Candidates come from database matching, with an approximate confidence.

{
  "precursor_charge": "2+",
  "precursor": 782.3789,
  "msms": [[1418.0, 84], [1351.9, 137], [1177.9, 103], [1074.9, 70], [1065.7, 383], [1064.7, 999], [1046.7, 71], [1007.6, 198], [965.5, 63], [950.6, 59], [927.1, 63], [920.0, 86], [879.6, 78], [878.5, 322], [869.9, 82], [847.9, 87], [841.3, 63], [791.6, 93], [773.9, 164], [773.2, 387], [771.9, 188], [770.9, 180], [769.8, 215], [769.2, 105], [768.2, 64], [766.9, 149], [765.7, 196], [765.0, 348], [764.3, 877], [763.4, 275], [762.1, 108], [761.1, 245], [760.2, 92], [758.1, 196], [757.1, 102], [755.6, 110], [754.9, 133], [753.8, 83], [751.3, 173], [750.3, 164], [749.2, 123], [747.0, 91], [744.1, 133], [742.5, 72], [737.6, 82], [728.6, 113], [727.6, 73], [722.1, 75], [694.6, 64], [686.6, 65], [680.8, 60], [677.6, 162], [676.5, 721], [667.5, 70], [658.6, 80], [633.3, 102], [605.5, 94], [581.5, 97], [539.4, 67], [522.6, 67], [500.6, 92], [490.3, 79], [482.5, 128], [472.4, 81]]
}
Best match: LVSSIGESDADSQQK (prob. 0.99)
Modified residues: none
Monoisotopic mass: 1562.7424 Da
Precursor error: +0.5 ppm
Backbone bonds with an ion: 10 of 14
From protein: Auxin transport protein BIG (BIG1-1, D8QVR5)
Protein positions: 3128-3142
Organism: Selaginella moellendorffii
Observed mass: 1562.743 Da
Annotation: 490.3: y4, 605.5: y5, 676.5: y6, 791.6: y7, 878.5: y8, 1007.6: y9, 1064.7: y10, 1177.9: y11, 1351.9: y13, 500.6: b5, 686.6: b7, 1074.9: b11, 1418.0: b14, 667.5: y13-H2O²⁺, 482.5: b5-H2O, 539.4: b6-H2O, 472.4: a5 or y4-H2O, 658.6: y6-H2O or a7, 773.2: prec-H2O²⁺, 677.6: y6 iso1, 879.6: y8 iso1, 1065.7: y10 iso1

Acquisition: The sample was obtained from Selaginella moellendorffii. The sample: run type: fraction series; material: green tissue; extract: native protein extract, size exclusion chromatography; fraction: SEC fraction 06. The digest was prepared with trypsin. For these measurements the instrument was Orbitrap Fusion Lumos. Fragment masses are of low resolution, good to about 0.5 m/z.